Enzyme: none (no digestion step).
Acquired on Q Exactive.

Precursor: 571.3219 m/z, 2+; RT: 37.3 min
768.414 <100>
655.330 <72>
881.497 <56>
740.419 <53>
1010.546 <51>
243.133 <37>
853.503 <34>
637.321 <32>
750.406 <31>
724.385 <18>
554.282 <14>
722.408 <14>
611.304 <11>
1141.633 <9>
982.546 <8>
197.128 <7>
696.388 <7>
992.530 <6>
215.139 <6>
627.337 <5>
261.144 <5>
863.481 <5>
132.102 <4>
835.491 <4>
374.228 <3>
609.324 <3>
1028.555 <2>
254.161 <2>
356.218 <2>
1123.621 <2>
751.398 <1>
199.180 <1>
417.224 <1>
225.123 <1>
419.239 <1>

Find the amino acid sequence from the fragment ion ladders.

In neutral form, the 2+ precursor at m/z 571.3219 has a mass of 1140.629 Da.

Here is the y series, read from the C-terminus and starting from water plus a proton (19.018):
y1 132.102: +113.084 = L/I
y2 261.144: +129.042 = E
y3 374.228: +113.084 = L/I
Last y ion to MH+: 767.41 = a stretch of undetermined residues

The b-ion series, read from the N-terminus, with a start of 1.007 (one proton):
b2 254.161: +253.154 = perhaps P + R (order unknown)
b3 417.224: +163.063 = Y
b4 554.282: +137.058 = H
b5 655.330: +101.048 = T
b6 768.414: +113.084 = L/I
b7 881.497: +113.083 = L/I
b8 1010.546: +129.049 = E
Spacing between the final b ion and MH+ minus water: 113.08 = L/I

From these steps alone: [253.154 Da]YHTLLEL. Any L could be I.

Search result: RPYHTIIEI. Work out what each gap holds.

253.154 = RP (calculated 253.154)
The whole peptide comes to 1140.629 Da, against 1140.629 measured.

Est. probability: 99%
Explained peaks: y1+ 132.102 | y2+ 261.144 | y3+ 374.228 | b2+ 254.161 | b3+ 417.224 | b4+ 554.282 | b5+ 655.330 | b6+ 768.414 | b7+ 881.497 | b8+ 1010.546 | y2-H2O+ 243.133 | y3-H2O+ 356.218 | b5-H2O+ 637.321 | b6-H2O+ 750.406 | b7-H2O+ 863.481 | b8-H2O+ 992.530 | a5+ 627.337 | a6+ 740.419 | a7+ 853.503 | a8+ 982.546 | parent+ 1141.633 | internal TI-H2O 197.128 | internal TI 215.139